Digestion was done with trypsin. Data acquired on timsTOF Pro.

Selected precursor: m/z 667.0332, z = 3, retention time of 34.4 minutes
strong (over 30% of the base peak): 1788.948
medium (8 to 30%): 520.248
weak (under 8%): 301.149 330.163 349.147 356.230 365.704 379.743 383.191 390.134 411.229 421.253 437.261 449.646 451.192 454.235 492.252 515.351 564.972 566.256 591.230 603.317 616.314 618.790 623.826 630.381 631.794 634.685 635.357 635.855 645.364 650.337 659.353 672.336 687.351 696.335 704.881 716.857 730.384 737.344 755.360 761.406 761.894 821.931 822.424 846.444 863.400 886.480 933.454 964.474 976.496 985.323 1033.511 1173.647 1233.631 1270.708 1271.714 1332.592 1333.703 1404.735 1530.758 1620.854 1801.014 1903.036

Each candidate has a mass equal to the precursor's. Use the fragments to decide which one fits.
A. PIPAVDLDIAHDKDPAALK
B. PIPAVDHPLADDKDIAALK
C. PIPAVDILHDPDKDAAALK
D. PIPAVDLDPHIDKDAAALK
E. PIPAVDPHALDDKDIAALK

Answer: B (PIPAVDHPLADDKDIAALK).

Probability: 99%
Peak identities: 365.704 = b7++ | 379.743 = y7++ | 383.191 = int PAVD | 437.261 = y8++ | 515.351 = y5+ | 520.248 = int PAVDH | 630.381 = y6+ | 634.685 = y18+++ | 635.357 = y12++ | 635.855 = y12++ M+1 | 730.384 = b7+ | 761.406 = y14++ | 846.444 = y16++ | 886.480 = y17-NH3++ | 1620.854 = y15+ | 1788.948 = y17+